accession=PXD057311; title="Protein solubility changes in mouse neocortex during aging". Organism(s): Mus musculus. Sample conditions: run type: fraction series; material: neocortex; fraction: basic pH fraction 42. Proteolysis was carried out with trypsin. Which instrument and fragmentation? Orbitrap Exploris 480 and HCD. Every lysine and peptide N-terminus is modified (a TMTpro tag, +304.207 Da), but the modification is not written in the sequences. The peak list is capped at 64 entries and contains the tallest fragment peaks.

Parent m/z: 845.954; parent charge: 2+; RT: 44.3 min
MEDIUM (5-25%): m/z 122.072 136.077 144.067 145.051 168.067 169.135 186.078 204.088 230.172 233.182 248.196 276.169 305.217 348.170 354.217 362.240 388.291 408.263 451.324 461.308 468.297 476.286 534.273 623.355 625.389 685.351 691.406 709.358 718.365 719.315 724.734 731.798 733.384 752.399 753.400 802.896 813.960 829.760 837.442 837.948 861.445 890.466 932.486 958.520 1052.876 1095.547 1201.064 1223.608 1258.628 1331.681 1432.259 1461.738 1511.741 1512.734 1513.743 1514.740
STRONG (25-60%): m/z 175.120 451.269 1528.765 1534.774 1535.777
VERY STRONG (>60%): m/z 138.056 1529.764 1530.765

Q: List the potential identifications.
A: GAGGGEAGAYQPPVR
Chance of being right: 99%

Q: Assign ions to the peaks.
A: {"136.08": "imm. Y", "175.12": "y1", "305.22": "tag ion", "354.22": "y3-17", "362.24": "b1", "451.27": "y4-17", "468.30": "y4", "733.38": "b6", "837.44": "parent-17^2+", "837.95": "parent-17^2+ isotope", "861.45": "b8", "932.49": "b9", "958.52": "y9", "1095.55": "b10", "1223.61": "b11", "1258.63": "y13"}

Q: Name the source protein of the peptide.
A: Mitoferrin-2 (Slc25a28, Q8R0Z5), residues 40 to 54.

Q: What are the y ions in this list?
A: y1, y4, y9 and y13.

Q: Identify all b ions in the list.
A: b1, b6, b8, b9, b10 and b11.

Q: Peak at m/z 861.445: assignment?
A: Ion: b8. m/z: 861.445. Corresponds to the first 8 residues (GAGGGEAG), charge 1+.